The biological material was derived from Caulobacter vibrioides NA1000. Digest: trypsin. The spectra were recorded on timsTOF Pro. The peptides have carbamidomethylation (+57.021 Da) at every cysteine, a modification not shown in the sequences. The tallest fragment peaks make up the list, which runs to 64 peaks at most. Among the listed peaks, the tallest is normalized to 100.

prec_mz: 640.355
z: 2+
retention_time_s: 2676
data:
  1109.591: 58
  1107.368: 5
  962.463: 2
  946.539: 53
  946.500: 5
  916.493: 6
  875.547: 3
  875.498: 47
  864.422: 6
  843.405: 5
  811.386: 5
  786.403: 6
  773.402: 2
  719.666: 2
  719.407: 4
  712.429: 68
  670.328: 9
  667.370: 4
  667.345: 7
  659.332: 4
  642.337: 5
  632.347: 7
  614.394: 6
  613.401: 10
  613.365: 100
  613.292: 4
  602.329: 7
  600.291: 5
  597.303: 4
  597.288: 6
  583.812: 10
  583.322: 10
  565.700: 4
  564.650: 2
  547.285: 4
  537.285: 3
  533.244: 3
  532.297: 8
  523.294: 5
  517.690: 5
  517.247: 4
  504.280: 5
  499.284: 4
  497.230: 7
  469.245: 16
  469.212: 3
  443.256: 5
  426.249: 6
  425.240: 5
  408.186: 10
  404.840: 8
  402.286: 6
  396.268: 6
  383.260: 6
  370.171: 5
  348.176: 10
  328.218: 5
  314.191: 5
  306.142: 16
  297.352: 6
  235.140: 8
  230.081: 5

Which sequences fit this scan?
AVYAYVPDIIR [99%]

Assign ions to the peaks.
425.24 [internal VPDI]; 499.28 [y4-NH3]; 613.37 [y5]; 667.35 [b6]; 712.43 [y6]; 875.50 [y7]; 946.54 [y8]; 1109.59 [y9]